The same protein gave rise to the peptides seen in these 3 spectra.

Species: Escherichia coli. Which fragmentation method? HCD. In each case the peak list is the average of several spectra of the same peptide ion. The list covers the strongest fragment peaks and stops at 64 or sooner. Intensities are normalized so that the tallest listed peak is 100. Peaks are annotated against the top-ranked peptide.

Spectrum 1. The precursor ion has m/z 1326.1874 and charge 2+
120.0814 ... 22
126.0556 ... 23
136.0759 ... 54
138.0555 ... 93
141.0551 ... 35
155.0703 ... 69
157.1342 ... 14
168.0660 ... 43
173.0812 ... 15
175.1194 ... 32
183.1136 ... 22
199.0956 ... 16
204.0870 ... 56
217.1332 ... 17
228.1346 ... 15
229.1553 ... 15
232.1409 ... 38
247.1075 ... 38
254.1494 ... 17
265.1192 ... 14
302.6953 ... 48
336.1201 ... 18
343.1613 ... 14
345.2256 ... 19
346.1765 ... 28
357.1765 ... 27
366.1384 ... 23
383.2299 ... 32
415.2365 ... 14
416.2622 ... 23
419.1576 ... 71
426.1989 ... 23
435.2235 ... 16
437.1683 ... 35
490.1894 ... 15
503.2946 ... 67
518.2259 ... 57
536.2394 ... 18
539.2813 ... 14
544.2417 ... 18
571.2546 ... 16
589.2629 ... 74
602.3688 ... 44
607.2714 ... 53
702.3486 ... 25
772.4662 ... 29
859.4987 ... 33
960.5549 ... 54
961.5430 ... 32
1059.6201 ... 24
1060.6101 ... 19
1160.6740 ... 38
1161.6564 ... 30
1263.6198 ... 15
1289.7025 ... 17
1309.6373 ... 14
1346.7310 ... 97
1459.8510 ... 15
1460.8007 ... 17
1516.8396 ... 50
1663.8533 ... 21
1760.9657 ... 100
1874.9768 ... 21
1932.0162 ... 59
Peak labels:
1760.9657	y18
1346.7310	y14
589.2629	b6-H2O
419.1576	b4-H2O
503.2946	y5
1932.0162	y20
518.2259	b5-H2O
960.5549	y10
136.0759	Y immonium
607.2714	b6
1516.8396	y16
602.3688	y6
1160.6740	y12
247.1075	internal YT-H2O
232.1409	y2
437.1683	b4
859.4987	y9
175.1194	y1
961.5430	y10 iso1
772.4662	y8
357.1765	internal GLGE
702.3486	b7-H2O
1059.6201	y11
416.2622	y4
120.0814	F immonium
1874.9768	y19
1060.6101	y11 iso1
345.2256	y3
336.1201	b3
536.2394	b5
1289.7025	y13
435.2235	internal YTVA
228.1346	internal GLG
265.1192	internal YT
415.2365	internal PFGL
Peptide call: GDYTVAIGNPFGLGETVTSGIVSALGR
Confidence: very high

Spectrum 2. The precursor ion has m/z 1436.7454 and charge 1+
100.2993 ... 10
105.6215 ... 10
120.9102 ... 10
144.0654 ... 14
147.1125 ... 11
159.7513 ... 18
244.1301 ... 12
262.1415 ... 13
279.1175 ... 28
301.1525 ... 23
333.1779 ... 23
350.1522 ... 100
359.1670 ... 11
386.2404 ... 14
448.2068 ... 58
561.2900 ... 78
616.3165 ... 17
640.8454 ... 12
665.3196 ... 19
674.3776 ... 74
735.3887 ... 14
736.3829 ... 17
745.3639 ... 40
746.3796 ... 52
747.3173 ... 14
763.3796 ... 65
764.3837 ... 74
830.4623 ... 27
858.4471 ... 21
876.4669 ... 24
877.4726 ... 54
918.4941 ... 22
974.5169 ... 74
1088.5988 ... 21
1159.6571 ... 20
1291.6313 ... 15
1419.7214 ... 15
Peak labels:
350.1522	b3
561.2900	y5
674.3776	y6
974.5169	y10
763.3796	b8
448.2068	y4
745.3639	b8-H2O
279.1175	b2
830.4623	y8
876.4669	b9
301.1525	internal GSGV
333.1779	y3
858.4471	b9-H2O
1419.7214	precursor-NH3
735.3887	a8
262.1415	y2
244.1301	y2-H2O
147.1125	y1
Peptide call: FMALGSGVIIDADK
Confidence: very high

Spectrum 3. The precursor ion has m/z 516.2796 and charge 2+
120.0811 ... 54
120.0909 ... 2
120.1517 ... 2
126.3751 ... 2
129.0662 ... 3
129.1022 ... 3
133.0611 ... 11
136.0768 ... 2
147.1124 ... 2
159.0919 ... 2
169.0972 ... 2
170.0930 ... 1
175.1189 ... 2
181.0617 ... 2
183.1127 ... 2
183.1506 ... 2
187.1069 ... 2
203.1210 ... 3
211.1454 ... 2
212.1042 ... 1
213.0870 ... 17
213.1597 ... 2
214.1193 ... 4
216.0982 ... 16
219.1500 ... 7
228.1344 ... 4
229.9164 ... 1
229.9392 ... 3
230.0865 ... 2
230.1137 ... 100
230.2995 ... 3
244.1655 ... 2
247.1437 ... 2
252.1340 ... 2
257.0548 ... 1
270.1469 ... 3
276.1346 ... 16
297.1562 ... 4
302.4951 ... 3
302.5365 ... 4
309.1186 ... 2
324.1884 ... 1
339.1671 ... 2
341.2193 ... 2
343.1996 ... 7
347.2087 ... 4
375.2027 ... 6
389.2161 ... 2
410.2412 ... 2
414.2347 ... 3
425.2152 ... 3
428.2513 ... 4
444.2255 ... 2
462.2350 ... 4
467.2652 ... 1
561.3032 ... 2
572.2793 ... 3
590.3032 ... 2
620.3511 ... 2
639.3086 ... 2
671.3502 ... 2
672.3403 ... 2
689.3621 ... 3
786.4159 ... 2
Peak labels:
230.1137	y2
120.0811	F immonium
213.0870	y2-NH3
216.0982	internal SQ
276.1346	b3
133.0611	y1
343.1996	y3
219.1500	internal FV-CO
375.2027	b4
347.2087	a4
428.2513	internal SQVL
228.1344	internal QV
462.2350	b5
572.2793	b6-H2O
414.2347	internal VSQV
129.0662	b2
689.3621	b7
213.1597	internal VL
444.2255	b5-H2O
211.1454	internal LP
671.3502	b7-H2O
247.1437	internal FV
169.0972	internal VS-H2O
183.1506	internal LP-CO
672.3403	b7-NH3
341.2193	internal QVL
187.1069	internal VS
212.1042	y2-H2O
Peptide call: GAFVSQVLPN
Confidence: very high

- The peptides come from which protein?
  Periplasmic serine endoprotease DegP (degP, P0C0V0).

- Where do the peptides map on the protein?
  FMALGSGVIIDADK (110-123), GDYTVAIGNPFGLGETVTSGIVSALGR (187-213), GAFVSQVLPN (313-322).

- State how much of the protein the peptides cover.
  51 of 474 residues, which is 11%.